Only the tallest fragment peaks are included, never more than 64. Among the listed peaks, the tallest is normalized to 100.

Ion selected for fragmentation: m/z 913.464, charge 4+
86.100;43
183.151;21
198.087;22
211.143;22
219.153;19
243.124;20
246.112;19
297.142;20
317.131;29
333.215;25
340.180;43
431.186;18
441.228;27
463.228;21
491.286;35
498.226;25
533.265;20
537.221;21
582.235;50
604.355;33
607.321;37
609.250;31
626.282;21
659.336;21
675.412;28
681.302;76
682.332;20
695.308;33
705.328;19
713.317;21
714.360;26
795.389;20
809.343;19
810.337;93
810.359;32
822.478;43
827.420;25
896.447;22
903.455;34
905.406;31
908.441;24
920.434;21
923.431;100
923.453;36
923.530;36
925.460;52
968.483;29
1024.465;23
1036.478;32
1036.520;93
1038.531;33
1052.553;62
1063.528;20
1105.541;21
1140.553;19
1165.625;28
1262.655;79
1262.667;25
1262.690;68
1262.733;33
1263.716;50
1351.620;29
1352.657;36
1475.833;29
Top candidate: (cam)-VC(cam)HQVELISNNPNASQQSIVIPLETFALSASVK
Confidence in the match: possible
Other contenders: VC(cam)H(cam)QVELISNNPNASQQSIVIPLETFALSASVK [unlikely]
From protein: Plasminogen-binding protein PgbB (pgbB, O25534)
Fragment assignments, assuming the first:
317.131	b2
333.215	y3
431.186	internal SQQS
491.286	y5
498.226	internal PNASQ
582.235	b4
604.355	y6
626.282	internal PNASQQ
659.336	internal PLETFA
675.412	y7
681.302	b5
810.359	b6
822.478	y8
923.431	b7
923.530	y9
1036.520	b8
1052.553	y10
1105.541	b9-H2O
1165.625	y11
1262.690	y12
1351.620	b11

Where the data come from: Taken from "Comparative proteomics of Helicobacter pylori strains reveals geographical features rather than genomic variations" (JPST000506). The sample: organism: Helicobacter pylori. The digesting enzyme was trypsin.